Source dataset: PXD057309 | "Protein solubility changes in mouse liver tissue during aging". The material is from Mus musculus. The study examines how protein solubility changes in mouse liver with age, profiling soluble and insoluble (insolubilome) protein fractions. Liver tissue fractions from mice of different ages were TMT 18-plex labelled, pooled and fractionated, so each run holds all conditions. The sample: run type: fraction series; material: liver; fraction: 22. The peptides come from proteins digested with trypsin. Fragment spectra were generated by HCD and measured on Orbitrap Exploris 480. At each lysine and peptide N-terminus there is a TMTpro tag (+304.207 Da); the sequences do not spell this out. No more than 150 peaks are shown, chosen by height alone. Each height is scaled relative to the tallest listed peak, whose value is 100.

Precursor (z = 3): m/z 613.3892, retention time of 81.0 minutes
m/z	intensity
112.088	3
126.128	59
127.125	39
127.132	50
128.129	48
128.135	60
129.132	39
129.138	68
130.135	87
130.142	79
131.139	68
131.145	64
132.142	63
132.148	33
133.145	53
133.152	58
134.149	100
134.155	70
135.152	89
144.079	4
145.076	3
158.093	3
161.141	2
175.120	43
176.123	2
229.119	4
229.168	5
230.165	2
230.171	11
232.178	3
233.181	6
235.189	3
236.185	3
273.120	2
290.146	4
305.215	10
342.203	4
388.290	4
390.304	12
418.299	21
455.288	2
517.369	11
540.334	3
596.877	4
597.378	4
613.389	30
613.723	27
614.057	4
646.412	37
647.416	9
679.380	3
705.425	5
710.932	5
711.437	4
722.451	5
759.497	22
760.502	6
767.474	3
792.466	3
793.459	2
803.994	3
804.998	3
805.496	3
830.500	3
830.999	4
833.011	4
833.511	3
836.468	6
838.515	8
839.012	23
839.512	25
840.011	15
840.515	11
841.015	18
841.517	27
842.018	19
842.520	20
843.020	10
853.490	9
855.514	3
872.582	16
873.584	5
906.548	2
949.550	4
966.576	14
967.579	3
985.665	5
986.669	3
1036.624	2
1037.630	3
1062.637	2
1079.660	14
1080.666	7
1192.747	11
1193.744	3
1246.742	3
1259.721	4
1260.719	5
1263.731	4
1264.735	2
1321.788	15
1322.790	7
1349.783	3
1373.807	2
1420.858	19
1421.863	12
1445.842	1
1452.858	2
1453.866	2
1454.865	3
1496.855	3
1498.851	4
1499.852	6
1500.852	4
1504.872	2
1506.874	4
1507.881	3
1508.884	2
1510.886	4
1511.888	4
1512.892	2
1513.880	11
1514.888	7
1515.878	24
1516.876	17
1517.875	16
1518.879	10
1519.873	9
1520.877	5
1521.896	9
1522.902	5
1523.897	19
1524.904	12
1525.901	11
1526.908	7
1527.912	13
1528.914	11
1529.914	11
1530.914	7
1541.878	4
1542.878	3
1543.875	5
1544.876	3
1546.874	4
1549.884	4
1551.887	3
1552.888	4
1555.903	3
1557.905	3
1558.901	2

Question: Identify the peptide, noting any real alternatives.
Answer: IVEILLMKDR
ID confidence: 0.99

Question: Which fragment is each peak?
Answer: 112.09 (imm(R-NH3)), 126.13 (tag reporter), 127.13 (tag reporter), 127.13 (tag reporter), 128.13 (tag reporter), 128.14 (tag reporter), 129.13 (tag reporter), 129.14 (tag reporter), 130.14 (tag reporter), 130.14 (tag reporter), 131.14 (tag reporter), 131.15 (tag reporter), 132.14 (tag reporter), 132.15 (tag reporter), 133.15 (tag reporter), 133.15 (tag reporter), 134.15 (tag reporter), 134.16 (tag reporter), 135.15 (tag reporter), 158.09 (y1-NH3), 175.12 (y1), 176.12 (y1 isotope), 229.12 (int VE), 273.12 (y2-NH3), 290.15 (y2), 305.22 (intact tag), 342.20 (int VEI), 390.30 (a1), 418.30 (b1), 455.29 (int VEIL), 517.37 (b2), 540.33 (y6++), 596.88 (y7++), 597.38 (y7++ isotope), 613.39 (precursor+++), 613.72 (precursor+++ isotope), 614.06 (precursor+++ 2nd isotope), 646.41 (b3), 647.42 (b3 isotope), 679.38 (int MKD), 705.43 (y3-NH3), 710.93 (y9++), 711.44 (y9++ isotope), 722.45 (y3), 759.50 (b4), 760.50 (b4 isotope), 792.47 (int LMKD), 836.47 (y4-NH3), 853.49 (y4), 872.58 (b5), 873.58 (b5 isotope), 949.55 (y5-NH3), 966.58 (y5), 967.58 (y5 isotope), 985.67 (b6), 986.67 (b6 isotope), 1062.64 (y6-NH3), 1079.66 (y6), 1080.67 (y6 isotope), 1192.75 (y7), 1193.74 (y7 isotope), 1321.79 (y8), 1322.79 (y8 isotope), 1420.86 (y9), 1421.86 (y9 isotope)

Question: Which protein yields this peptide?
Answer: RNA binding motif protein, X-linked-like-1 (Rbmxl1, Q91VM5), residues 34 to 43 (not unique: other genes encoding it, 1).

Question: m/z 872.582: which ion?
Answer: The annotation at m/z 872.582 is b5, which stands for the first 5 residues (IVEIL), charge 1+.